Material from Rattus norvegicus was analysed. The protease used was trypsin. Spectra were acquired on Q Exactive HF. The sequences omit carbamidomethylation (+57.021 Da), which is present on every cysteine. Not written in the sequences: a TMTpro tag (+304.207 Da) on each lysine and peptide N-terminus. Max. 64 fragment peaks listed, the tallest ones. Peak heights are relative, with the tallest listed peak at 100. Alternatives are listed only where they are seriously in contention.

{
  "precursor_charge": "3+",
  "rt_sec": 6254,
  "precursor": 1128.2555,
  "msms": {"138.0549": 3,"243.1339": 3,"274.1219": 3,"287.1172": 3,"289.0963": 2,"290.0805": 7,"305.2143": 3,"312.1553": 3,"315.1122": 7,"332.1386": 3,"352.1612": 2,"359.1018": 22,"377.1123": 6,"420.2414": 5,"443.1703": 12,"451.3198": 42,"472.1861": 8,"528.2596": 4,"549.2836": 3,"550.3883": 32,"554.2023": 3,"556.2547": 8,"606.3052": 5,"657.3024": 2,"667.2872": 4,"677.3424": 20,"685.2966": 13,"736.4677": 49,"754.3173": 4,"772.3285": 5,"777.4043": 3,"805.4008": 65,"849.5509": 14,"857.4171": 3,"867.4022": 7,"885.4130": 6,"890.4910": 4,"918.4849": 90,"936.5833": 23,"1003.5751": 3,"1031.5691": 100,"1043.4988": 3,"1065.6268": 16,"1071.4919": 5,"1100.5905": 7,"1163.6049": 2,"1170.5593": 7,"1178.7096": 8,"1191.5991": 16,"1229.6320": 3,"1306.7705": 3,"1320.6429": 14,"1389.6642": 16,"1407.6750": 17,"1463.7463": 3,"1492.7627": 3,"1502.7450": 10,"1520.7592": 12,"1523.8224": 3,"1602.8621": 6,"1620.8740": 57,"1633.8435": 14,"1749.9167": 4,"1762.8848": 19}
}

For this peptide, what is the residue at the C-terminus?
K = lysine.

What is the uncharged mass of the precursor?
3381.745 Da. Working: subtract the proton mass 1.00728 from the m/z, then multiply by 3.

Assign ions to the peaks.
y1 +K at 451.32; y2 +V at 550.39; y3 +W at 736.47; y4 +L at 849.55; y5 +S at 936.58; y6 +E at 1065.63; y7 +L at 1178.71; y8 +Q at 1306.77; y10 +GC at 1523.82; y11 +P at 1620.87; y12 +E at 1749.92; b1 +D at 420.24; b2 +E at 549.28; b3 +G at 606.31; b4 +A at 677.34; b5 +Q at 805.40; b6 +L at 918.48; b7 +L at 1031.57; b8 +C at 1191.60; b9 +E at 1320.64; b10 +S at 1407.68; b11 +L at 1520.76; b12 +L at 1633.84; b13 +E at 1762.88; y11-18 at 1602.86; b10-18 at 1389.66; b11-18 at 1502.75; a5 at 777.40; a6 at 890.49; a7 at 1003.58; a8 at 1163.60; a11 at 1492.76; internal LE at 243.13; internal LC at 274.12; internal CQ at 289.10; internal CE at 290.08; internal PGC at 315.11; internal CES-18 at 359.10; internal CES at 377.11; internal PGCQ at 443.17; internal PGCQL at 556.25; internal PGCQLE at 685.30; intact tag at 305.21

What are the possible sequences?
1) DEGAQLLCESLLEPGCQLESLWVK	high